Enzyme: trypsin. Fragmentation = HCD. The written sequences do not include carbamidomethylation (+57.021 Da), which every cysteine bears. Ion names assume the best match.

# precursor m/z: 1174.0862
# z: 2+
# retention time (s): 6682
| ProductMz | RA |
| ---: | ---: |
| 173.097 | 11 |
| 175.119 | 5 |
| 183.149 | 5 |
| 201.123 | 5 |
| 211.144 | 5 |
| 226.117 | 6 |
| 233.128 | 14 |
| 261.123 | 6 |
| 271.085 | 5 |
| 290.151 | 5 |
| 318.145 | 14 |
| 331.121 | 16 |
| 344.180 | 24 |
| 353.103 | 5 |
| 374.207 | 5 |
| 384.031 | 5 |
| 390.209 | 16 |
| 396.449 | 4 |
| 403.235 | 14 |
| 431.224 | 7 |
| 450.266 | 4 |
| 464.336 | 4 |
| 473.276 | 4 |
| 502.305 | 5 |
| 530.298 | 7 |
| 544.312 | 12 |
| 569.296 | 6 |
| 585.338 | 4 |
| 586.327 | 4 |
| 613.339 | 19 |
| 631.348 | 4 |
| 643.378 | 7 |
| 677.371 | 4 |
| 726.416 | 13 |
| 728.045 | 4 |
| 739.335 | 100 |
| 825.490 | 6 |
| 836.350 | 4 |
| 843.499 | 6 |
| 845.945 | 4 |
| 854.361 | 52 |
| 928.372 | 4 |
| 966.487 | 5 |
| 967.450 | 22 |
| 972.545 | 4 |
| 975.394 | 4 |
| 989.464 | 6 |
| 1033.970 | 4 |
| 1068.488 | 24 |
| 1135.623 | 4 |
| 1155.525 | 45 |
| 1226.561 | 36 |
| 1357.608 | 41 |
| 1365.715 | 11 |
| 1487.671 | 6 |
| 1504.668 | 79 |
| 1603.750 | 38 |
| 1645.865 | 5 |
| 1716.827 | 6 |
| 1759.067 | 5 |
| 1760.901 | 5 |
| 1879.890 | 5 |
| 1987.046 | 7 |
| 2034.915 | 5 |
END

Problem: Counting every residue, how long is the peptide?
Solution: 22 amino acid residues.

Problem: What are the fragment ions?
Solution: y7 at 739.335, y14 at 1504.668, y8 at 854.361, y11 at 1155.525, y13 at 1357.608, y15 at 1603.750, y12 at 1226.561, y10 at 1068.488, y9 at 967.450, b6-H2O at 613.339, y4 at 390.209, GPY internal at 318.145, PY-CO internal at 233.128, b7-H2O at 726.416, b8 at 843.499, y16 at 1716.827, PY internal at 261.123, b8-H2O at 825.490, y1 at 175.119, PYL internal at 374.207, y17 at 1879.890, b2 at 201.123, PYLV internal at 473.276, y8-H2O at 836.350, b5-H2O at 450.266, b9-H2O at 972.545, b6 at 631.348

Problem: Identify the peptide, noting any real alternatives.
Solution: SLLGPYLVFMASTIN(+0.98)GYEGTGR 99%

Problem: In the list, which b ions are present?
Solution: b2, b6 and b8.

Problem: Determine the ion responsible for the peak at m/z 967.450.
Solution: The signal at m/z 967.450 corresponds to y9, namely the last 9 residues (INGYEGTGR), charge 1+.

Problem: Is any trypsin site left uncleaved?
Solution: It has none.

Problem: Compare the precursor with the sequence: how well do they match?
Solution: Taking 1174.0856 as the calculated m/z, the error equals +0.5 ppm.